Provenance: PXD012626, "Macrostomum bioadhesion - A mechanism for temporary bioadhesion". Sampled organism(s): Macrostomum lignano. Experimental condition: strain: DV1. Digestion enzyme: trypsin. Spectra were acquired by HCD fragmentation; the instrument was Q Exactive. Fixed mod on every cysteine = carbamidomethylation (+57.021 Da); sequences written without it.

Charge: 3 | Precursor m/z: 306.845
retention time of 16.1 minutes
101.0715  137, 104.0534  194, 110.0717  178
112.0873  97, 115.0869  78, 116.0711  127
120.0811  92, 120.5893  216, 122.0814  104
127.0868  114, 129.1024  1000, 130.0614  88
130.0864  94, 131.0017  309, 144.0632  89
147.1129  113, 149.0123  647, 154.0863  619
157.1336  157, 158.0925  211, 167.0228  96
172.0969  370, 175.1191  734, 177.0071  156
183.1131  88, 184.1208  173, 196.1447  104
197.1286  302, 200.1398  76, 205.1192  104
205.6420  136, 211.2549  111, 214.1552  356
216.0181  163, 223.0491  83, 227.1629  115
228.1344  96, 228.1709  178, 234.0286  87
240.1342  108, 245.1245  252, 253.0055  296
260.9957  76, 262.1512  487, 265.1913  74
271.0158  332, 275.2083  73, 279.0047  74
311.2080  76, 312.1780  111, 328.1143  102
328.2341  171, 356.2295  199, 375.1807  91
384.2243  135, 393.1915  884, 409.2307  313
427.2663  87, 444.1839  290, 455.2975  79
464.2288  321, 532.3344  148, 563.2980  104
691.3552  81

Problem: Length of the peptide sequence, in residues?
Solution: The peptide has 8 residues.

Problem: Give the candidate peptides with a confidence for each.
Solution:
1. VKQVAMSR [99%]

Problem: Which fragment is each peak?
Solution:
  101.0715 immonium Q
  104.0534 immonium M
  112.0873 immonium R-NH3
  158.0925 y1-NH3+
  175.1191 y1+
  228.1709 b2+
  245.1245 y2-NH3+
  262.1512 y2+
  328.2341 a3+
  356.2295 b3+
  375.1807 y3-H2O+
  393.1915 y3+
  427.2663 int(KQVA)
  455.2975 b4+
  464.2288 y4+
  563.2980 y5+
  691.3552 y6+

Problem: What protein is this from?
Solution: Aconitate hydratase, mitochondrial (A0A1I8GD75), residues 46 to 53; it is shared, with other genes numbering 3.

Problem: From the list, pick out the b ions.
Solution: b2, b3 and b4.

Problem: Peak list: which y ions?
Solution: y1, y2, y3, y4, y5 and y6.

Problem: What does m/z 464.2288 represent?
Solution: At m/z 464.2288 the ion is y4+, which denotes the last 4 residues (AMSR), charge 1+.